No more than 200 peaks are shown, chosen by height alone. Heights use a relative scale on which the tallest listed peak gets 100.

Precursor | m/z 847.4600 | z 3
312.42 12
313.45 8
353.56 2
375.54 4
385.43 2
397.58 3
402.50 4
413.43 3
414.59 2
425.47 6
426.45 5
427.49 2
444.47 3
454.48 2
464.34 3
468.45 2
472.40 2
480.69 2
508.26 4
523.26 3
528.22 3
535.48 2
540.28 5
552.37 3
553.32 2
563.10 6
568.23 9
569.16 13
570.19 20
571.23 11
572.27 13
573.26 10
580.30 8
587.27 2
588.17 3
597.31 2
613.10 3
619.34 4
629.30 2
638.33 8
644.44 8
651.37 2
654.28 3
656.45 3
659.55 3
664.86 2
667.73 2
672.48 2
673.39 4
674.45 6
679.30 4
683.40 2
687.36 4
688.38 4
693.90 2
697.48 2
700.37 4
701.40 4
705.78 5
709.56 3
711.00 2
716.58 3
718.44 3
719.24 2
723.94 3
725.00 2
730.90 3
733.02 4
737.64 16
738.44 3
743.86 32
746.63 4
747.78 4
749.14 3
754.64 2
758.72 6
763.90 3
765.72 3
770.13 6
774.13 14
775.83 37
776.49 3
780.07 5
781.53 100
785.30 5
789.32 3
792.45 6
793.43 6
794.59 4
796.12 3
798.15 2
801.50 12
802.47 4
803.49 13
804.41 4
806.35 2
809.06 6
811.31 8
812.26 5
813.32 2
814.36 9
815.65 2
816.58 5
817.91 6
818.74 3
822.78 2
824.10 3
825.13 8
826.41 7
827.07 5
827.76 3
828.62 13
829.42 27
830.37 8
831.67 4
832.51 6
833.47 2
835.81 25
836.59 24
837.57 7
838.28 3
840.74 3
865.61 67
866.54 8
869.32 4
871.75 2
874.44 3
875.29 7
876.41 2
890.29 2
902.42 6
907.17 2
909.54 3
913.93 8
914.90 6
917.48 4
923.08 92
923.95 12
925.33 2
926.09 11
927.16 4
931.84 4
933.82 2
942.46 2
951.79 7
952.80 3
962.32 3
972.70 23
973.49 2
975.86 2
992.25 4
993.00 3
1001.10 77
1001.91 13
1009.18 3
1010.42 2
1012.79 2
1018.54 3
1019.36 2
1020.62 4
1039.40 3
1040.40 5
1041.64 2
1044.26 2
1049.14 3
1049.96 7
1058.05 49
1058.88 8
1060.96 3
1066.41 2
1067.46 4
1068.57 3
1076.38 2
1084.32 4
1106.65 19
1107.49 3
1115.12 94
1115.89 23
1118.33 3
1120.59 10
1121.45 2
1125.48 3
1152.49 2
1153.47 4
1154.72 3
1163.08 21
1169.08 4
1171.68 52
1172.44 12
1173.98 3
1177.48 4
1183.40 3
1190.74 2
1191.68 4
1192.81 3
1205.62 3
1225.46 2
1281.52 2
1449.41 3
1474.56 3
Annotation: b3+ at 312.42; b5+ at 540.28; b6-NH3+ at 580.30; b6+ at 597.31; y6+ at 638.33; y13++ or y7+ at 737.64; y21+++ at 743.86; y22+++ at 781.53; y14++ at 801.50; y16++ at 865.61; y17-H2O++ at 913.93; y17++ at 923.08; y18++ at 972.70; y19++ at 1001.10; y20++ at 1058.05; b11+ at 1067.46; b11+ isotope at 1068.57; y10-H2O+ or y21-NH3++ at 1106.65; y21++ at 1115.12; y22-NH3++ or y22-H2O++ at 1163.08; y22++ at 1171.68
Interpretation: VVINNGVDGAQSVYHLHVHVLGGR
Confidence: 0.90
Next best: none
Monoisotopic mass: 2539.3408 Da
Error: +6.8 ppm
Matched intensity: 44%
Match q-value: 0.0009
Measured neutral mass: 2539.358 Da
Stretches of unproven order: G9-A10, S12-V18, H19-R24

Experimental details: Material from Bemisia tabaci was analysed. Digestion was done with trypsin. The instrument in this experiment was LTQ Orbitrap Velos. Expect fragment mass errors of up to 0.5 m/z.